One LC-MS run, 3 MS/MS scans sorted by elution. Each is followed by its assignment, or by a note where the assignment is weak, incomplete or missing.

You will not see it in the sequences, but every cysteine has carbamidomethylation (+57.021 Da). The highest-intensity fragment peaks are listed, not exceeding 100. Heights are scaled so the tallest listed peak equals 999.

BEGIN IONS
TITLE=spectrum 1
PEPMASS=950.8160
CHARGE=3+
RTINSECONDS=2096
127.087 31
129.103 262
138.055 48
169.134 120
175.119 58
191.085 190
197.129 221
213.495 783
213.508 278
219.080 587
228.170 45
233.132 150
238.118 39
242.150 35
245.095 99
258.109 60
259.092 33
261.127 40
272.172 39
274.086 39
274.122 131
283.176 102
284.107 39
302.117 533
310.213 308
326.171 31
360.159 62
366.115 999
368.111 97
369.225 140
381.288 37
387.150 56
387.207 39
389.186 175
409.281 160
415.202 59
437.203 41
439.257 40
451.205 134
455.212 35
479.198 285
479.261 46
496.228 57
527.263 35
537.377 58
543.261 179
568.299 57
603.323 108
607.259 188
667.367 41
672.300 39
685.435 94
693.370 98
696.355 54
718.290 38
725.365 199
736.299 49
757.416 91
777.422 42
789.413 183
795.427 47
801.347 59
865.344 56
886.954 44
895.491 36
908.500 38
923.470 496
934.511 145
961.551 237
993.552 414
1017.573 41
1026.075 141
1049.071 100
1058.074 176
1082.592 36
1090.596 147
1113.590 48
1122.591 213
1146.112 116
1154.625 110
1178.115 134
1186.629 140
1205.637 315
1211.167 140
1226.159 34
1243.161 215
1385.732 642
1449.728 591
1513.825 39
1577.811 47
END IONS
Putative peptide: MAM(+31.99)LQEEPVIVKPM(+15.99)PGKPNTQNPPR (prob. 0.45); or M(+31.99)AMLQEEPVIVKPM(+15.99)PGKPNTQNPPR (prob. 0.40)
Ion assignments (first sequence): b3 (366.115), y13-CH4SO (1385.732), y13 (1449.728), int M(+15.99)PG (302.117), y8 (923.470), y18++ (993.552), y11 (1205.637), int PVI (310.213), b4 (479.198), y18-CH4SO++ (961.551), int PV (197.129), y22++ (1243.161), y20++ (1122.591), y13++ (725.365), b5 (607.259), y14++ (789.413), y19++ (1058.074), int PVIV (409.281), y20-CH4SO++ (1090.596), y19-CH4SO++ (1026.075), y22-CH4SO++ (1211.167), y3 (369.225), y21++ (1186.629), a4 (451.205), y21-NH3++ (1178.115), int PV-CO (169.134), y21-CH4SO++ (1154.625), y11++ (603.323), int PGK (283.176), y19-H2O++ (1049.071), int PM(+15.99) (245.095), y13-CH4SO++ (693.370), y14-CH4SO++ (757.416), int QE (258.109), y1 (175.119), int PVIVK (537.377), b7 (865.344), int QEE (387.150), b6 (736.299), y20-H2O++ (1113.590), y14 (1577.811), int VK (228.170), int EPVI (439.257), y2 (272.172), y14-CH4SO (1513.825), b6-H2O (718.290), y16++ (895.491), int LQ (242.150), int PM(+15.99)PGK (527.263), int EEPV (455.212), int EE (259.092), int EPV (326.171)

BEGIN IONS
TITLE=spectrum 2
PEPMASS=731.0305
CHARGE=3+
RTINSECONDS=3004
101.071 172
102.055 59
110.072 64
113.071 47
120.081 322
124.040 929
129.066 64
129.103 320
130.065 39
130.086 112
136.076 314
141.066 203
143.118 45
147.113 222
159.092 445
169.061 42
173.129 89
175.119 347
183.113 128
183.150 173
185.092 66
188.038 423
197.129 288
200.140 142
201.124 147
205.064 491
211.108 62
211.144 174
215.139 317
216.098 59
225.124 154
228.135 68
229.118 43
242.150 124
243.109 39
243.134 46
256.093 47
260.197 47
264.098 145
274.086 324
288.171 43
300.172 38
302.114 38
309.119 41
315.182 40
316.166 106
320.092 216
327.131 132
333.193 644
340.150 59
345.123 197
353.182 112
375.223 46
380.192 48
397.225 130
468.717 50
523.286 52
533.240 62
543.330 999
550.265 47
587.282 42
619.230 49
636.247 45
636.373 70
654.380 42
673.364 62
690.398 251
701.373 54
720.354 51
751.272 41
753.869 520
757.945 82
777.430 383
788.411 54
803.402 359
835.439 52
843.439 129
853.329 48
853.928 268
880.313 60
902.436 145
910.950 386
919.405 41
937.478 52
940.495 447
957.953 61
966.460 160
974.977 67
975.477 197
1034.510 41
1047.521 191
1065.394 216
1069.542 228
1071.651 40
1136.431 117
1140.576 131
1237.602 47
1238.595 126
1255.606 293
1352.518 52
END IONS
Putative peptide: ELQNTVSQLLESEGW(+31.99)NRR (prob. 0.85)
Elemental formula: C91H147N29O34
Calculated monoisotopic mass: 2190.0665 Da
Order not fixed by the main ion series: E1-L2, S7-L10, S12-E13, G14-R17
Ion assignments: y12++ (753.869), immonium W (159.092), y15++ (910.950), y13++ (803.402), y1 (175.119), a2 (215.139), y14++ (853.928), immonium Q (101.071), y16-NH3++ (966.460), b2-H2O (225.124), y15-NH3++ (902.436), b3-H2O (353.182), y16++ (974.977), y8++ (533.240), a1 (102.055), y5 (720.354), y7++ (468.717), b2 (243.134), y7-NH3 (919.405)

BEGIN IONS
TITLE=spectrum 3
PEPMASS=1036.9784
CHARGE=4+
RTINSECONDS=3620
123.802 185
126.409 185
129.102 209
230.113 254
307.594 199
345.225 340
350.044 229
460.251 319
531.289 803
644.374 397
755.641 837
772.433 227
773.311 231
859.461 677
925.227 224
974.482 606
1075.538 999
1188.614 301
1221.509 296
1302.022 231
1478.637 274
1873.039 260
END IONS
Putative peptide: CTDKGVESVFDIM(+15.99)EMEDEERN(+0.98)ALLQLTDSQIADVAR (prob. 0.80)
Ion assignments: y10 (1075.538), y5 (531.289), y8 (859.461), y9 (974.482), y6 (644.374), y3 (345.225), y4 (460.251), y11 (1188.614), b11-NH3 (1221.509), b7-NH3 (773.311), b22++ (1302.022), y7 (772.433)

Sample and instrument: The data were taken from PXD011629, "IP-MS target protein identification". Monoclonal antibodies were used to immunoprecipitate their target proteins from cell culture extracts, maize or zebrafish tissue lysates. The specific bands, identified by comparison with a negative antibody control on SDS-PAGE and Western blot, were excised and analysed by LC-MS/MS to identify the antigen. Antibody cross-linked to CNBr-activated Sepharose 4B, pull-down from membrane or nuclear extracts; target band excised from Coomassie-stained SDS-PAGE, in-gel digested; LC-MS/MS on Q Exactive or LTQ Orbitrap Velos. Recorded for this sample: material: SDS-PAGE gel band of immunoprecipitate; treatment: immunoprecipitation with monoclonal antibody; extract: antibody pull-down, in-gel digest. Proteolytic enzyme: trypsin. How were the ions fragmented? By HCD.